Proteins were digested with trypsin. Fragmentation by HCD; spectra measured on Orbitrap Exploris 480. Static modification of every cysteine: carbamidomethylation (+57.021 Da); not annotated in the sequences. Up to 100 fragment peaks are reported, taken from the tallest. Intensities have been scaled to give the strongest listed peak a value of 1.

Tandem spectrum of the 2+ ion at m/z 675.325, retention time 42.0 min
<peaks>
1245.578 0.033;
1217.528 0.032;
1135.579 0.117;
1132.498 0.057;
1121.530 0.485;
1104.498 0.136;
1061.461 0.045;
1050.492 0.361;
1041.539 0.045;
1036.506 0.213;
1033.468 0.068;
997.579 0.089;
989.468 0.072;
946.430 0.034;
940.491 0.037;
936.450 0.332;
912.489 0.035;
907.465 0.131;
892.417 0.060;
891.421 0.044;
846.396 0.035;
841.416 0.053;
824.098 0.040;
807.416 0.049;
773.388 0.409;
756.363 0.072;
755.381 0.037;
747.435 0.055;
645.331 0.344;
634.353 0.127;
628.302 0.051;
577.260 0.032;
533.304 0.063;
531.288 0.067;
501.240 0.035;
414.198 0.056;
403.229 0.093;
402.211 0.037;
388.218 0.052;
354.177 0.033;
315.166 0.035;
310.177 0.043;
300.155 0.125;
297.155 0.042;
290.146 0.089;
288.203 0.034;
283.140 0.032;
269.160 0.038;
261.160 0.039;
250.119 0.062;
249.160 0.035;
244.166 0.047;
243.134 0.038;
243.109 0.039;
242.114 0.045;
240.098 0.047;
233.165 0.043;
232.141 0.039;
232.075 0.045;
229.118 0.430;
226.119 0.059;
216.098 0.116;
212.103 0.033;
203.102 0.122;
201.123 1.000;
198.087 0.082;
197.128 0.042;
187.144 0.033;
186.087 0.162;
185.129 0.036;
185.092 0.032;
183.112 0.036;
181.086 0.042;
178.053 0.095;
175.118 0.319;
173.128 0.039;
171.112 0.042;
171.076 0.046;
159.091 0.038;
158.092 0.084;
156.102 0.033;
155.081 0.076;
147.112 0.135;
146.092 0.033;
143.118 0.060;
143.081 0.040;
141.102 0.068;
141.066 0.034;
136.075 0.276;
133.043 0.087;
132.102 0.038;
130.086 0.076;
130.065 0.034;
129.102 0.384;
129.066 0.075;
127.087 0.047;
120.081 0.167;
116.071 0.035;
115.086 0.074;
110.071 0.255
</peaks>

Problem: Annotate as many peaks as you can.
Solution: y1 175.118 | y2 290.146 | y3 403.229 | y4 531.288 | y5 645.331 | y6 773.388 | y7 936.450 | y8 1050.492 | y9 1121.530 | b2 229.118 | b3 300.155 | b4 414.198 | b5 577.260 | y1-NH3 158.092 | y5-NH3 628.302 | y6-H2O 755.381 | y6-NH3 756.363 | y8-NH3 1033.468 | y9-NH3 1104.498 | a2 201.123 | int IA 185.129 | int AN 186.087 | int QN 243.109 | imm. Y 136.075

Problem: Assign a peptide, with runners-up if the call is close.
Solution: DIANYQNQLDR
Reliability: 99%

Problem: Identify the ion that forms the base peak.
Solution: That peak, m/z 201.123, is a2: the first 2 residues (DI), charge 1+, minus CO.